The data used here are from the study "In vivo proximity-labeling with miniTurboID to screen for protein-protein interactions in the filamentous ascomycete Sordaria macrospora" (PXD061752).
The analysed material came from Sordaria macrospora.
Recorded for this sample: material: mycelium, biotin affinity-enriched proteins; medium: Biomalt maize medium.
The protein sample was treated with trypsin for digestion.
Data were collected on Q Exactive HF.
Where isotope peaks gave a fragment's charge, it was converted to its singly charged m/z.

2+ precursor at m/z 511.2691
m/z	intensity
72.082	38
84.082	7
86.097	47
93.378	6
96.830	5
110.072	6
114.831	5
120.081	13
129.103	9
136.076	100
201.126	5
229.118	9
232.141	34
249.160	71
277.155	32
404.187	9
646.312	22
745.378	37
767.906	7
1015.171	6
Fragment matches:
232.14: y2
404.19: y4
646.31: y6
745.38: y7
277.16: b2
249.16: a2
229.12: VE internal
72.08: imm V
86.10: imm L/I
136.08: imm Y
ID: YLVELGDGR 0.99
Monoisotopic mass: 1020.5240 Da
Precursor error: -0.4 ppm
Explained intensity: 85%
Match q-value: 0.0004
Organism: Sordaria macrospora
Measured neutral mass: 1020.524 Da